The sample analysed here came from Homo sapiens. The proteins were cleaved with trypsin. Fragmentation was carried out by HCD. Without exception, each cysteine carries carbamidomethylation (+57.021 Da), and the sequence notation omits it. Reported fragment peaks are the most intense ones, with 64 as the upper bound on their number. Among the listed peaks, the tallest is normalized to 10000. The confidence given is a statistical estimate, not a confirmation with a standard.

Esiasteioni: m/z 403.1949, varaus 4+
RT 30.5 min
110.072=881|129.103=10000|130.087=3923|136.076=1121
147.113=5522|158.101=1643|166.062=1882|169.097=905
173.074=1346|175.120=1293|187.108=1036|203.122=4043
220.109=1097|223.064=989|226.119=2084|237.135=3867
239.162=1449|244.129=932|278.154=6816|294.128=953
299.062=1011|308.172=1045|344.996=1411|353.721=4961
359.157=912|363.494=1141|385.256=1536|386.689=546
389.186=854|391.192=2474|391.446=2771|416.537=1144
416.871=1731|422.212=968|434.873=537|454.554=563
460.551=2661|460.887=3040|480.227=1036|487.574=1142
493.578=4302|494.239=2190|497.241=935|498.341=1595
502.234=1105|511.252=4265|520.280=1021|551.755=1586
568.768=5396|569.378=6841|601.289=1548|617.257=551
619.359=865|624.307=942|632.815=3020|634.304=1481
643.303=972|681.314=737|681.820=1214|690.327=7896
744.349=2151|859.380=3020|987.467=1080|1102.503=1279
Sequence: MVDKDTERDIEMK - 99%
Calculated mass: 1608.7487 Da | Error: +1.1 ppm | Intensity explained: 48% | Order not fixed by the main ion series: T6-D9, I10-E11
Peak identities: 129.103 -> y1-18; 690.327 -> y11^2; 278.154 -> y2; 147.113 -> y1; 568.768 -> y9^2; 493.578 -> y12^3; 511.252 -> y8^2; 203.122 -> a2; 130.087 -> y1-17; 460.887 -> y11^3 isotope; 632.815 -> y10^2; 460.551 -> y11^3; 681.820 -> y11-17^2; 520.280 -> y4; 422.212 -> y10^3; 624.307 -> y10-17^2; 359.157 -> int. DKD; 389.186 -> y3-18